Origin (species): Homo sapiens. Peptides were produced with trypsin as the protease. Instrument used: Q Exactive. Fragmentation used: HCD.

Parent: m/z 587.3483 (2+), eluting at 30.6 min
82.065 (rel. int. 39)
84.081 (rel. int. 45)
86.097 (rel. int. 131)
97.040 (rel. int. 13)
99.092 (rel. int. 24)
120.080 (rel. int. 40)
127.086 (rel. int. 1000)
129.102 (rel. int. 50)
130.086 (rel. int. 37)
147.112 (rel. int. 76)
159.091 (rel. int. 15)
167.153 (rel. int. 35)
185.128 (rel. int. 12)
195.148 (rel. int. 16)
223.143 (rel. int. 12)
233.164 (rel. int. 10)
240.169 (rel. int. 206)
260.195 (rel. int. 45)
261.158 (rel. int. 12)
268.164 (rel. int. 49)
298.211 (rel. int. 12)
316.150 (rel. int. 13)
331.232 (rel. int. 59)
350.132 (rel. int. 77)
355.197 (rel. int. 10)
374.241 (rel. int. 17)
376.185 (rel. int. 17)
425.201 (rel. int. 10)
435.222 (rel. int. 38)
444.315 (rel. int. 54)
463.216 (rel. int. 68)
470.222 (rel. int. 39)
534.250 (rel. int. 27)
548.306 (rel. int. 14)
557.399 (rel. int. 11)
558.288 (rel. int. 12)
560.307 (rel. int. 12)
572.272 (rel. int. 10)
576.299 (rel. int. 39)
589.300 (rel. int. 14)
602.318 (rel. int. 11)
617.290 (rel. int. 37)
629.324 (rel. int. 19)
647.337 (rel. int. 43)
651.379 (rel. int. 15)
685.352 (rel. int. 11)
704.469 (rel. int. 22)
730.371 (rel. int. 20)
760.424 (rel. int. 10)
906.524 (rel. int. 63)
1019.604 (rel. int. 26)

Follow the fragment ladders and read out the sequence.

Neutral precursor mass: 1172.682 Da, from m/z 587.3483 at charge 2+.

From the C-terminus, the y series, with water plus one proton (19.018) as its origin:
y1 147.112: +128.094 = K
y2 260.195: +113.083 = L/I
y3 331.232: +71.037 = A
y4 444.315: +113.083 = L/I
y5 557.399: +113.084 = L/I
y6 704.469: +147.070 = F
y8 906.524: +202.055 = possibly D + S (order not shown)
y9 1019.604: +113.080 = L/I
Last y ion to whole peptide (MH+): 154.09 = P with the terminal +57.02

b ions, from the N-terminus, starting at a proton (1.007):
b 268.164: +267.157 = a gap (residues unknown)
b 355.197: +87.033 = S
b 470.222: +115.025 = D
b 617.290: +147.068 = F
b 730.371: +113.081 = L/I

Match: [Carbamidomethyl]-PLSDFILALK, calculated mass 1172.681 Da. Caveat: nothing in these steps tells L from I.

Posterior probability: 90%
Fragment assignments: a1 = 127.086, a2 = 240.169, imm. L/I = 86.097, int SDF = 350.132, y1 = 147.112, int LSDF = 463.216, y8 = 906.524, y3 = 331.232, y4 = 444.315, y1-H2O = 129.102, b2 = 268.164, imm. K-NH3 = 84.081, y2 = 260.195, imm. F = 120.080, b4 = 470.222, y1-NH3 = 130.086, b5 = 617.290, y9 = 1019.604, y6 = 704.469, b6 = 730.371, int DFI = 376.185, int FIL = 374.241, int LSD = 316.150, int FI = 261.158, int ILA = 298.211, int LA = 185.128, y5 = 557.399, b3 = 355.197, int FI-CO = 233.164